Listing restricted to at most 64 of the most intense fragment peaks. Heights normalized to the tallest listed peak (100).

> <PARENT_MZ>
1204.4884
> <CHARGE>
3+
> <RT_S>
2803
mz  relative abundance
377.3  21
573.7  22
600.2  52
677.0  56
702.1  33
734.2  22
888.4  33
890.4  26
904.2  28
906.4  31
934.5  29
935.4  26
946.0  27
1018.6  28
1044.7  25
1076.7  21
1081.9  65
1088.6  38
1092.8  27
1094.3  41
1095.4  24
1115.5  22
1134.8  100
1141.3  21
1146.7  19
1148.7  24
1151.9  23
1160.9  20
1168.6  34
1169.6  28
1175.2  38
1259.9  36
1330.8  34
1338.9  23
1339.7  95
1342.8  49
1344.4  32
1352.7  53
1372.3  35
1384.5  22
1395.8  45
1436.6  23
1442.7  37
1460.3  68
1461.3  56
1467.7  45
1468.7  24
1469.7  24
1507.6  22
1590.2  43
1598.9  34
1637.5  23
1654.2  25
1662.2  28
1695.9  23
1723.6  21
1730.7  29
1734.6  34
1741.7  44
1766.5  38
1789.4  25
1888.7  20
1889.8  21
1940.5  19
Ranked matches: {"KC[+57.0215]QC[+57.0215]DELC[+57.0215]SYYQSC[+57.0215]C[+57.0215]TDYTAEC[+57.0215]KPQVTR as its M+1 isotope": "85%"}
Modifications: carbamidomethylation on C2, carbamidomethylation on C4, carbamidomethylation on C8, carbamidomethylation on C14, carbamidomethylation on C15 and carbamidomethylation on C22 | Formula: C145H224N42O54S6 | Bonds covered: 13 of 27 | Protein's organism: Homo sapiens | Observed mass: 3610.443 Da (M+1 peak)
Matched peaks: {"y5": 600.2, "y11++": 677.0, "y17+++": 702.1, "y7": 888.4, "b7": 934.5, "y9": 1088.6, "b8": 1094.3, "b8 isotope": 1095.4, "y21++": 1338.9, "b10": 1344.4, "y11": 1352.7, "y22++": 1395.8, "y23++": 1460.3, "y12": 1467.7, "y12 isotope": 1468.7, "b11": 1507.6, "y27++": 1741.7, "y15": 1888.7, "y15 isotope": 1889.8}

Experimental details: The sample was prepared from Homo sapiens. Recorded for this sample: material: blood plasma, immunodepleted of 14 abundant proteins. The proteins underwent trypsin digestion. Tandem mass spectra were obtained on LTQ Orbitrap Elite by means of CID fragmentation. MS2 resolution: low (0.5 m/z tolerance).